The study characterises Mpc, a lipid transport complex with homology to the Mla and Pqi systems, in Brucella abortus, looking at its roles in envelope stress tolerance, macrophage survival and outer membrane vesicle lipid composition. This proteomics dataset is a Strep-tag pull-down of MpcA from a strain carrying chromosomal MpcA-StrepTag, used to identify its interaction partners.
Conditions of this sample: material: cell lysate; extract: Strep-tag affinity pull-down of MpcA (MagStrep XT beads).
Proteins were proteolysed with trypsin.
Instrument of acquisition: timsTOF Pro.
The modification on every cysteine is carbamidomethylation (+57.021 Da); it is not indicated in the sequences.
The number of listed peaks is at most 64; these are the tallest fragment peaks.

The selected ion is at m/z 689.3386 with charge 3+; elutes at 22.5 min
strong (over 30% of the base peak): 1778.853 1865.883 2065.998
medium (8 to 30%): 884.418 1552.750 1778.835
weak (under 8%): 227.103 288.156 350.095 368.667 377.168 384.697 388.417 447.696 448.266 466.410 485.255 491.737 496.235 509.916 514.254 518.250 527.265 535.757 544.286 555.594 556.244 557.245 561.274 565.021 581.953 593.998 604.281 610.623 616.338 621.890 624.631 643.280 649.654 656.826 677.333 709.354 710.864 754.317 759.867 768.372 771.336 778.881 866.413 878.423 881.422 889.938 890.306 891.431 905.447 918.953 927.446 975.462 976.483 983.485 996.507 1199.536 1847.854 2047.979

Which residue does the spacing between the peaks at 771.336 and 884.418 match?
Spacing 113.082 -> leucine or isoleucine (L/I), residue mass 113.084.

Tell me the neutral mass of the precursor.
2064.994 Da, found by subtracting 1.00728 from the m/z and multiplying the difference by 3.

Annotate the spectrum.
556.24 -> y4, 643.28 -> y5 +S, 771.34 -> y6 +Q, 884.42 -> y7 +L, 535.76 -> y8²⁺ +W, 1199.54 -> y9 +E, 1552.75 -> y12 +PQK, 1778.85 -> y14 +PE, 889.94 -> y14²⁺, 1865.88 -> y15 +S, 288.16 -> b3 +TVS, 514.25 -> b5 +PE, 996.51 -> b9, 754.32 -> y6-NH3, 377.17 -> y6-H2O²⁺, 866.41 -> y7-H2O, 768.37 -> y12-NH3²⁺, 881.42 -> y14-NH3²⁺, 1847.85 -> y15-H2O, 496.24 -> b5-H2O, 2066.00 -> precursor, 227.10 -> internal PE, 709.35 -> internal PEPQKE

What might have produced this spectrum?
TVSPEPQKEWLQSHEDR [very high]

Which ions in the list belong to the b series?
b3, b5 and b9.